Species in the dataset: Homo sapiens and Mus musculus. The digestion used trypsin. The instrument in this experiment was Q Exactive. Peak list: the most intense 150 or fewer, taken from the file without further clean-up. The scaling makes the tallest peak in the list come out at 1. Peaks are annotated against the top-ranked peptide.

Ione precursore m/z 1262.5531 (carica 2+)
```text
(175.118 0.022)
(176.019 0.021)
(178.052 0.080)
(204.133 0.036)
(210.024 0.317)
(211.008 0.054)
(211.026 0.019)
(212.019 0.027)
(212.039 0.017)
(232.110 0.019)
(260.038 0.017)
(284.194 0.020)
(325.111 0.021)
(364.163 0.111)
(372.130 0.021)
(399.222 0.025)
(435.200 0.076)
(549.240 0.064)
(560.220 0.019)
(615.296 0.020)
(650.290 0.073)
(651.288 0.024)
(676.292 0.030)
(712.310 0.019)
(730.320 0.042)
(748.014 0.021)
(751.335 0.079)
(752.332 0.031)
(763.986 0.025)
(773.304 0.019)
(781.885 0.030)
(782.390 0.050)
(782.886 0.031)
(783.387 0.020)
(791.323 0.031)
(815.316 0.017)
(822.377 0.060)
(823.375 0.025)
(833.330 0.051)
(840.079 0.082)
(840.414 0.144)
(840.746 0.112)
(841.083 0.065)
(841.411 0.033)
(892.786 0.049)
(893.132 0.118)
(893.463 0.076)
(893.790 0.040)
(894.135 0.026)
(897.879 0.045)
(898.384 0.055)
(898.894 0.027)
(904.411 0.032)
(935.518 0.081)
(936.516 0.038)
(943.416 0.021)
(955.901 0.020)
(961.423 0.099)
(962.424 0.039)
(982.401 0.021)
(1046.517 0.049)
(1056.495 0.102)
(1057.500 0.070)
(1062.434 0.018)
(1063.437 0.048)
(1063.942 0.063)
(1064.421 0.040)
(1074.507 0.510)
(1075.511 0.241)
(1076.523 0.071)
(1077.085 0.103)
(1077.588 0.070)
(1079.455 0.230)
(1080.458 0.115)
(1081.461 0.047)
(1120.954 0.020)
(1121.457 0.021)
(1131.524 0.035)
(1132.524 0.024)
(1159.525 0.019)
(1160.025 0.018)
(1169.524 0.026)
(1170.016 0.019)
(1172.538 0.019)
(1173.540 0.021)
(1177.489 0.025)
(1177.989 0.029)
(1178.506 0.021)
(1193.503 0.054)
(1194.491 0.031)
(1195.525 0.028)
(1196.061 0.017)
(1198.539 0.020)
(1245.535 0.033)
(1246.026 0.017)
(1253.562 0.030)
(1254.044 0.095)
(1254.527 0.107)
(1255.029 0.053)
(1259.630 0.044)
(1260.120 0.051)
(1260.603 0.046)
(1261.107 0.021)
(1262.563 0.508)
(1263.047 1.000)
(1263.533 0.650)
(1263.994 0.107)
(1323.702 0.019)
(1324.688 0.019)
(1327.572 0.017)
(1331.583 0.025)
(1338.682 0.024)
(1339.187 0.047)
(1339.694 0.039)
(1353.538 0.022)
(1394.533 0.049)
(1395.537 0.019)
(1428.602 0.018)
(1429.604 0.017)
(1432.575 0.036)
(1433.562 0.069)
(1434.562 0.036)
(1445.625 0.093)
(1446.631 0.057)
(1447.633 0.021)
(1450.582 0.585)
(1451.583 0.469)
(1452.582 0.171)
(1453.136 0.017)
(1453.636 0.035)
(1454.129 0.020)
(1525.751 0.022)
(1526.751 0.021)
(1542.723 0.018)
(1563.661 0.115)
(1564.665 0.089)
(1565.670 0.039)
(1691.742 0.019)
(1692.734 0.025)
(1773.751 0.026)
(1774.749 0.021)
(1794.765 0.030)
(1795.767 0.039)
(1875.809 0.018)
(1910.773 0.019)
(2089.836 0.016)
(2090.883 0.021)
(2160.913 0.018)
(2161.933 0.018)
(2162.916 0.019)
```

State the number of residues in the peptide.
A total of 22 residues.

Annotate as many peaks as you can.
204.13	y(2)
364.16	y(3)
372.13	internal PC[Carbamidomethyl]N
435.20	y(4)
549.24	y(5)
650.29	y(6)
651.29	y(6) isotope
751.34	y(7)
752.33	y(7) isotope
815.32	b(7)-H2O
822.38	y(8)
823.38	y(8) isotope
833.33	b(7)
943.42	b(8)-H2O
961.42	b(8)
962.42	b(8) isotope
982.40	y(9)
1046.52	a(9)
1056.50	b(9)-H2O
1057.50	b(9)-H2O isotope
1062.43	y(10)-NH3
1074.51	b(9)
1075.51	b(9) isotope
1076.52	b(9) 2nd isotope
1079.46	y(10)
1080.46	y(10) isotope
1081.46	y(10) 2nd isotope
1193.50	y(11)
1331.58	b(11)
1353.54	y(12)
1428.60	b(12)-NH3
1429.60	b(12)-NH3 isotope
1432.58	y(13)-H2O
1433.56	y(13)-NH3
1434.56	y(13)-NH3 isotope
1445.63	b(12)
1446.63	b(12) isotope
1447.63	b(12) 2nd isotope
1450.58	y(13)
1451.58	y(13) isotope
1452.58	y(13) 2nd isotope
1563.66	y(14)
1564.67	y(14) isotope
1565.67	y(14) 2nd isotope
1691.74	y(15)
1692.73	y(15) isotope
1773.75	b(15)
1774.75	b(15) isotope
2160.91	b(19)
2161.93	b(19) isotope

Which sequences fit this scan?
LLDSEDC[Carbamidomethyl]KLPC[Carbamidomethyl]NPC[Carbamidomethyl]ATTNAC[Carbamidomethyl]GK
Assignment confidence: confident
Other possibilities: none

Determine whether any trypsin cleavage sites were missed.
Uncut after K8; total 1.

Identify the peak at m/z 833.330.
Peak at m/z 833.330, assigned b(7): the first 7 residues (LLDSEDC), charge 1+.

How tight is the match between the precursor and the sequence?
Against the calculated m/z of 1262.5504, the error is +2.2 ppm.

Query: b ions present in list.
b7, b8, b9, b11, b12, b15 and b19.